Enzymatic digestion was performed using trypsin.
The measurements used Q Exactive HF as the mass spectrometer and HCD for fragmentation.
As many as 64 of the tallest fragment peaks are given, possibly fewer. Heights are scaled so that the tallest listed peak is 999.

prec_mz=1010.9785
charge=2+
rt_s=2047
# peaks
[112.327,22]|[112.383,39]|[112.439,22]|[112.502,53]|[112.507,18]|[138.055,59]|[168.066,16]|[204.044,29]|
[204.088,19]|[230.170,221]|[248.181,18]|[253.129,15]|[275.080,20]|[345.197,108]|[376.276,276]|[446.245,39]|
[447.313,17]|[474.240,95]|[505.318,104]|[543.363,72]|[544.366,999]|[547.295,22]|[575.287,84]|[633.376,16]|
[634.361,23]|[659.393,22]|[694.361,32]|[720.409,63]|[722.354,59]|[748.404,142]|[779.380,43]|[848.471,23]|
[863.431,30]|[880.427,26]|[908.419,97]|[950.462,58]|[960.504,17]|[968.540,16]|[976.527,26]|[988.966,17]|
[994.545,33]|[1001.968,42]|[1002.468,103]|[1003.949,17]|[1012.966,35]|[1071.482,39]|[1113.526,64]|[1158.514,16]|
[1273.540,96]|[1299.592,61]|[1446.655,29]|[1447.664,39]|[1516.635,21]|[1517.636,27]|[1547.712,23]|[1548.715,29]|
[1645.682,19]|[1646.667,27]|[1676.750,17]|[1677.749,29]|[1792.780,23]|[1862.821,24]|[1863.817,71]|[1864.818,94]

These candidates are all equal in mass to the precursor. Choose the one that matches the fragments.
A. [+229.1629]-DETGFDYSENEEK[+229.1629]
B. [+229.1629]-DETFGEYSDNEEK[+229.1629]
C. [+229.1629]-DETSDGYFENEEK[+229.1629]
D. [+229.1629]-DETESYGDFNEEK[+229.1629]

Candidate B.

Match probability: 0.99
Peak labels: 230.170 is whole tag; 345.197 is b1; 376.276 is y1; 446.245 is a2; 474.240 is b2; 505.318 is y2; 547.295 is a3; 575.287 is b3; 634.361 is y3; 694.361 is a4; 722.354 is b4; 748.404 is y4; 779.380 is b5; 863.431 is y5; 880.427 is a6; 908.419 is b6; 950.462 is y6; 1001.968 is precursor-H2O++; 1002.468 is precursor-NH3++; 1071.482 is b7; 1113.526 is y7; 1158.514 is b8; 1273.540 is b9; 1299.592 is y9; 1446.655 is y10; 1447.664 is y10 isotope; 1516.635 is b11; 1517.636 is b11 isotope; 1547.712 is y11; 1548.715 is y11 isotope; 1645.682 is b12; 1676.750 is y12; 1677.749 is y12 isotope